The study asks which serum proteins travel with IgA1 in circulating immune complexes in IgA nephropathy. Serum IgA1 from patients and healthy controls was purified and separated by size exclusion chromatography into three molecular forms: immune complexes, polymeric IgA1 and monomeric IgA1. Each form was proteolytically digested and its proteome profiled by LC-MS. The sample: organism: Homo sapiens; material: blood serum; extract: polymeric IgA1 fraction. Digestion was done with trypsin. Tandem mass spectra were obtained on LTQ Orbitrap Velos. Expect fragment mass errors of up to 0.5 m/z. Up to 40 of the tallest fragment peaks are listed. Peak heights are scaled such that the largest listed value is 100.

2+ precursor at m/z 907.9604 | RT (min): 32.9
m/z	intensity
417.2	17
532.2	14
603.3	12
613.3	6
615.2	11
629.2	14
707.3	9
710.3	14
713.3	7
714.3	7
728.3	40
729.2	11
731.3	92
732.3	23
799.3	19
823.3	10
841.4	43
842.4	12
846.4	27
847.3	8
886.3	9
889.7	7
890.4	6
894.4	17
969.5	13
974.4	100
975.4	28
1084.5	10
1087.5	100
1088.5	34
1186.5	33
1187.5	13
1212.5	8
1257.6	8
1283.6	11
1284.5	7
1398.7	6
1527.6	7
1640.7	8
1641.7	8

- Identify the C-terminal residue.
  Arginine, symbol R.

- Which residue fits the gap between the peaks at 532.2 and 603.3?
  The two peaks differ by 71.1; this matches alanine (A), residue mass 71.0.

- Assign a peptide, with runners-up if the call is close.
  LLDDTAVLAGDQADELR (prob. 0.99)

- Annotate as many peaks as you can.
  - 1087.5: y10
- 974.4: y9
- 731.3: y6
- 841.4: b8
- 728.3: b7
- 1088.5: y10 M+1
- 1186.5: y11
- 975.4: y9 M+1
- 846.4: y7
- 732.3: y6 M+1
- 417.2: y3
- 894.4: b9-H2O
- 532.2: y4
- 710.3: b7-H2O
- 629.2: b6
- 1187.5: y11 M+1
- 969.5: b10
- 603.3: y5
- 842.4: b8 M+1
- 1283.6: b13
- 729.2: b7 M+1
- 823.3: b8-H2O
- 1084.5: b11
- 886.3: y8-NH3
- 1212.5: b12
- 1640.7: b16
- 847.3: y7 M+1
- 1641.7: b16 M+1
- 1257.6: y12
- 713.3: y6-H2O
- 1284.5: b13 M+1
- 1527.6: b15
- 1398.7: b14